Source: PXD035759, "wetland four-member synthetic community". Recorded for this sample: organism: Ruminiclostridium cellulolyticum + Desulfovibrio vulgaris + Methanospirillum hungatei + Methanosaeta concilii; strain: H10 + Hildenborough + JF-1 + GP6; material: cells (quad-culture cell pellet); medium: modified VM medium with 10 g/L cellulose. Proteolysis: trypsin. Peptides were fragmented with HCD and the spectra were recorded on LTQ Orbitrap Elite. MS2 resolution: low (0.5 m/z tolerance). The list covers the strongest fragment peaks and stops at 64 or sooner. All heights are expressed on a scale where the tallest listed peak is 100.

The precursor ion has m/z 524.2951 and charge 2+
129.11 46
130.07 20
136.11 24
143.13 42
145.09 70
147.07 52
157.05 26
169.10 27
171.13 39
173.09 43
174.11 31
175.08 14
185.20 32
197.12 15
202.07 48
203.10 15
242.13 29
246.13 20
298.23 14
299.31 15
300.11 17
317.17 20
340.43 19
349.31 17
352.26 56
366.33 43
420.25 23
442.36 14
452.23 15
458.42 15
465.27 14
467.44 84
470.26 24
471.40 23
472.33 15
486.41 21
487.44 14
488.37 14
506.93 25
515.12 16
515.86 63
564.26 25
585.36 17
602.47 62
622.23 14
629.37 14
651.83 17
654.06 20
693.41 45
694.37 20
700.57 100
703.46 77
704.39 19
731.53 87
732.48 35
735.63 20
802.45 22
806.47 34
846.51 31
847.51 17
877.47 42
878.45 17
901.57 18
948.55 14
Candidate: NSDPFKIVK
Certainty: firm, 99%
Next best: none
Mods: none; Chemical formula: C48H78N12O14; Calculated mass: 1046.5760 Da; Precursor error: -0.4 ppm; Explained intensity: 28%; Bonds covered: 5 of 8; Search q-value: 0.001; Protein: Lysine--tRNA ligase (lysS, B8I5W4); Position in protein: 34-42; Organism: Ruminiclostridium cellulolyticum; Neutral mass: 1046.576 Da; Residues whose order the peaks leave open: P4-I7
Fragment matches: y1-H2O (129.11) | y1 (147.07) | b2 (202.07) | y2 (246.13) | b3-NH3 (300.11) | b3 (317.17) | y6 2+ (366.33) | y8 2+ (467.44) | y6 (731.53) | y6 iso1 (732.48) | b7 (802.45) | y7 (846.51) | y7 iso1 (847.51) | b8 (901.57)